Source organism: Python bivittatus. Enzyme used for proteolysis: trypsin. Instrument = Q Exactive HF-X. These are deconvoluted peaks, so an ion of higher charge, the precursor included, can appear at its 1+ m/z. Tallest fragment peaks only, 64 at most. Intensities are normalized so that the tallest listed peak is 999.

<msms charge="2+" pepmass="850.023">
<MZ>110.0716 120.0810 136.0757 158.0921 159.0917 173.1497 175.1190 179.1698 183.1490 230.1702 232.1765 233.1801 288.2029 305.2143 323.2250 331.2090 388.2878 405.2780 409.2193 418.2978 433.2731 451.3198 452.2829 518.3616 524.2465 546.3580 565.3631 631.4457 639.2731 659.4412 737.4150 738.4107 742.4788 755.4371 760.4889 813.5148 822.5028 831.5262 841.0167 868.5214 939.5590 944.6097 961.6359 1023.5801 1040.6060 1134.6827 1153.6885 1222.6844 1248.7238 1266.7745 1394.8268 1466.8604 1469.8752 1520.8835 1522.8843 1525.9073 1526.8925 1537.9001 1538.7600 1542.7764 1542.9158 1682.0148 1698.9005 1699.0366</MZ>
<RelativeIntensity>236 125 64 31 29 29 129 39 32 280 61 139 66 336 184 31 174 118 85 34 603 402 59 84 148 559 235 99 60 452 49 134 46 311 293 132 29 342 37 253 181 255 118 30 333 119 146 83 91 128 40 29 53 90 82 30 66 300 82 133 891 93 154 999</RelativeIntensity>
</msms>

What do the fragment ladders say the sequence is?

A neutral mass of 1698.031 Da follows from the precursor at m/z 850.023 with charge 2+.

y series read C-terminus first; origin at water plus a proton (19.018):
y1 451.3198: +432.3020 = K(+304.21)
y2 565.3631: +114.0433 = N
y3 755.4371: +190.0740 = W(+3.99)
y4 868.5214: +113.0843 = L/I
y5 939.5590: +71.0376 = A
y6 1040.6060: +101.0470 = T
y7 1153.6885: +113.0825 = L/I
y8 1266.7745: +113.0860 = L/I
What remains between the final y ion and the whole peptide (MH+)? 432.26 = Q with the terminal +304.21

The b series goes from the N-terminus, and its starting value is a proton (1.007):
b1 433.2731: +432.2658 = Q with the terminal +304.21
b2 546.3580: +113.0849 = L/I
b3 659.4412: +113.0832 = L/I
b4 760.4889: +101.0477 = T
b5 831.5262: +71.0373 = A
b6 944.6097: +113.0835 = L/I
b7 1134.6827: +190.0730 = W(+3.99)
b8 1248.7238: +114.0411 = N
From the final b ion to the whole peptide (MH+ minus water): 432.30 = K(+304.21)

The match is the peptide (tmtpro)-QLITALW(kyn)NK(tmtpro). Its calculated mass is 1698.033 Da. These steps cannot tell L from I.

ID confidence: probable, 90%
Ion assignments:
159.0917: Imm-W
305.2143: cleaved tag
405.2780: a1
433.2731: b1
451.3198: y1
518.3616: a2
546.3580: b2
565.3631: y2
631.4457: a3
659.4412: b3
738.4107: y3-NH3
742.4788: b4-H2O
755.4371: y3
760.4889: b4
813.5148: b5-H2O
831.5262: b5
841.0167: precursor-H2O^2
868.5214: y4
939.5590: y5
944.6097: b6
1023.5801: y6-NH3
1040.6060: y6
1134.6827: b7
1153.6885: y7
1248.7238: b8
1266.7745: y8
1699.0366: precursor